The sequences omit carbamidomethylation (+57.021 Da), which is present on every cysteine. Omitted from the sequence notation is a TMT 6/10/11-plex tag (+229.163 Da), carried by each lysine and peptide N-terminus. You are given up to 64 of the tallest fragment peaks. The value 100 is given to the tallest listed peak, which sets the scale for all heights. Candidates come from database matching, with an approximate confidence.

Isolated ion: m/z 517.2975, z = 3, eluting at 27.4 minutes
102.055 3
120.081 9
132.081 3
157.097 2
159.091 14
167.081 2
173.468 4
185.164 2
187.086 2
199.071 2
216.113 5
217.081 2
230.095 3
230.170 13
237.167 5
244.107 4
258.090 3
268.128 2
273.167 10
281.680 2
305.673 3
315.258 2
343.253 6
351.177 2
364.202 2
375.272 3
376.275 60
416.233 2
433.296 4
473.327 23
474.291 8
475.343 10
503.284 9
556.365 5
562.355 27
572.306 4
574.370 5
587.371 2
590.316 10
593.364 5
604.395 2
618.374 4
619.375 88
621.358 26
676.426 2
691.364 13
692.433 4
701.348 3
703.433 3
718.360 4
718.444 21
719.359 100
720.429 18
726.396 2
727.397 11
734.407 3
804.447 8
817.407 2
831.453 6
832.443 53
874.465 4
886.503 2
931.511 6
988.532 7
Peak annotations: {"376.275": "y1 +K", "562.355": "y2 +W", "281.680": "y2++", "619.375": "y3 +G", "718.444": "y4 +V", "343.253": "b1 +I", "503.284": "b2 +C", "590.316": "b3 +S", "719.359": "b4 +E", "832.443": "b5 +I", "931.511": "b6 +V", "988.532": "b7 +G", "273.167": "y2-NH3++", "572.306": "b3-H2O", "701.348": "b4-H2O", "315.258": "a1", "691.364": "a4", "804.447": "a5", "157.097": "internal VG", "199.071": "internal SE-H2O", "216.113": "internal GW-CO", "217.081": "internal SE", "244.107": "internal GW", "102.055": "Imm-E", "159.091": "Imm-W", "230.170": "intact tag"}
Possible sequences:
- ICSEIVGWK | 99%
Modifications: only the fixed ones
Monoisotopic mass: 1548.8740 Da
Mass error: -2.1 ppm
Intensity explained: 70%
Bonds covered: 8 of 8
Taxon: Chaetomium thermophilum
Observed mass: 1548.871 Da

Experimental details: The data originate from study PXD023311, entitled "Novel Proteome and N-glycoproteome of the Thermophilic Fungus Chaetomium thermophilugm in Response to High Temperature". This sample is of Thermochaetoides thermophila origin. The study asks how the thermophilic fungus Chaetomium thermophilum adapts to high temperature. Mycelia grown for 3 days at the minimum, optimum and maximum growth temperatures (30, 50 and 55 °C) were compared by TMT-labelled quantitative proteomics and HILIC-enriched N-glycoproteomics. Sample conditions: strain: CGMCC 3.17990; material: mycelium; medium: CCM medium; time: 3 days growth; temperature: 30, 50 and 55 °C mixed in one TMT set; fraction: 15. The digestion used trypsin. Tandem mass spectra were obtained on Q Exactive Plus by means of HCD fragmentation.